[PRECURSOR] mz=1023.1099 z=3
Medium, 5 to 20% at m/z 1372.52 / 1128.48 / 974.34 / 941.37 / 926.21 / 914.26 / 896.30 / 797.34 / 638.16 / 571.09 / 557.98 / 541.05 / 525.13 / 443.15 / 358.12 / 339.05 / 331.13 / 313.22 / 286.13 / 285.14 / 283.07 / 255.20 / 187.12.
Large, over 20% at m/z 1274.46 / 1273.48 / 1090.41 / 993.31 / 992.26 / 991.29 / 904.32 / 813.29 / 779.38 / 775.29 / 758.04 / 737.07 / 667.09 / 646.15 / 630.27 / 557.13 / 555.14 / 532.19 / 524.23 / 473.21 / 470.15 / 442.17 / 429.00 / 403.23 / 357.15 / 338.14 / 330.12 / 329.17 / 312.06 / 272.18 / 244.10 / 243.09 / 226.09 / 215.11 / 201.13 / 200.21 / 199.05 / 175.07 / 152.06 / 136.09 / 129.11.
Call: LENLPDTQDQQTVDVNS[+79.9663]VSEENENNR
Confidence: very likely, 95%
Alternatives: none found
Formula: C119H192N37O56P; Theoretical neutral mass: 3066.3051 Da; Mass error: +0.9 ppm; Backbone bonds with an ion: 11 of 25; Protein: STE20-like serine/threonine-protein kinase (Slk, O54988); Protein positions: 428-453; Taxon: Mus musculus
Peak labels:
175.07,y_1
215.11,a_2
243.09,b_2
272.18,y_2-NH3
329.17,a_3
357.15,b_3
358.12,b_3 isotope
403.23,y_3
442.17,a_4
470.15,b_4
532.19,y_4
646.15,y_5
775.29,y_6
904.32,y_7
974.34,y_8-NH3
991.29,y_8
992.26,y_8 isotope
1090.41,y_9
1273.48,y_11-H3PO4
1274.46,y_11-H3PO4 isotope
1372.52,y_12-H3PO4

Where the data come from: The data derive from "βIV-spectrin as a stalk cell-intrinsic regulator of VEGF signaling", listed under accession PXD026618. Origin (species): Mus musculus. Sample details: material: endothelial cells; extract: phosphopeptide enrichment, TiO2. Note that the instrument was Orbitrap Fusion Lumos. The fragment scans are low resolution (about ±0.5 m/z).